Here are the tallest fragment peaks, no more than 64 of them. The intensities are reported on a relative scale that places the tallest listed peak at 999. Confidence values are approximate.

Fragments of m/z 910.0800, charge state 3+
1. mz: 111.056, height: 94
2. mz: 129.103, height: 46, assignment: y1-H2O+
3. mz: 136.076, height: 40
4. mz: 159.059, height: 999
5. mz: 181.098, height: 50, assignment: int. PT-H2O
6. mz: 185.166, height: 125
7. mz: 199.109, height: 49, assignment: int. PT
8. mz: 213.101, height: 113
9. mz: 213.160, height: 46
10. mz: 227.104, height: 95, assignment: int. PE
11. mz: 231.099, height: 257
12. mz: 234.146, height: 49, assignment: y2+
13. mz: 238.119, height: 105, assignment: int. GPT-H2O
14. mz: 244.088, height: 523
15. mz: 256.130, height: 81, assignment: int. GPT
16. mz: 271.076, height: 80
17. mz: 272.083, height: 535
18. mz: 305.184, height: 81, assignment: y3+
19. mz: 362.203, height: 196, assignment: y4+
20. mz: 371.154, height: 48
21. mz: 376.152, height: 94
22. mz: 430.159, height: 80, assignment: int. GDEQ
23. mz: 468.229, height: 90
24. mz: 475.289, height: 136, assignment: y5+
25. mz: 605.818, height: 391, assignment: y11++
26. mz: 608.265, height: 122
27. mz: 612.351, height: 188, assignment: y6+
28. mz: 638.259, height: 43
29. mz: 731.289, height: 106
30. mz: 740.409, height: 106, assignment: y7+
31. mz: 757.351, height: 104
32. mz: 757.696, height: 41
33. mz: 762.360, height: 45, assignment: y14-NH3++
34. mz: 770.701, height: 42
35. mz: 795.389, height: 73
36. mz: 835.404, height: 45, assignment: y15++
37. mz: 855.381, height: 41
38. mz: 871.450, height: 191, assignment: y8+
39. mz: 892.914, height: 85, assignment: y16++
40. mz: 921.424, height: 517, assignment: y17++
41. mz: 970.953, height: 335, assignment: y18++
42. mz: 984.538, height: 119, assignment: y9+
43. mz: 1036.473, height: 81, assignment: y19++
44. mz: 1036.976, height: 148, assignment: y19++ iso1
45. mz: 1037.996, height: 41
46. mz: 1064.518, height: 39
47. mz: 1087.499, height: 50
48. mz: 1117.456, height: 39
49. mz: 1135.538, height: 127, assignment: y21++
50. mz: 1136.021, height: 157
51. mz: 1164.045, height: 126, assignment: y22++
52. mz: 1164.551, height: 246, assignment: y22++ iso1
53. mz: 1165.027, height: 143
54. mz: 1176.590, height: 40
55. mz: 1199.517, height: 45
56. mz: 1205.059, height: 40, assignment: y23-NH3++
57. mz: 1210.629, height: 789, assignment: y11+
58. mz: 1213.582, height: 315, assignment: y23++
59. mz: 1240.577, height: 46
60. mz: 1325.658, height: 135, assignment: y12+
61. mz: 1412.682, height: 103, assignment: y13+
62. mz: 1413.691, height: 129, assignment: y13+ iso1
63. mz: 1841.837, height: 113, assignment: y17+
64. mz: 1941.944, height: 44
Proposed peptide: (ac)-MEVGPTMVGDEQSDPELMQHLGASK
Match confidence: very strong
Molecular formula: C113H182N30O42S3
Monoisotopic mass: 2727.2190 Da
Mass error: -0.3 ppm
Source protein: GTP cyclohydrolase 1 feedback regulatory protein (GCHFR, P30047)
Residues: 12-36
Taxon: Homo sapiens
Observed mass: 2727.218 Da
Stretches of unproven order: M1-E2, P5-T6, E11-Q12, P15-E16, S24-K25

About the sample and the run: Sample species: Homo sapiens. Proteolytic enzyme: trypsin. The fragmentation method was HCD.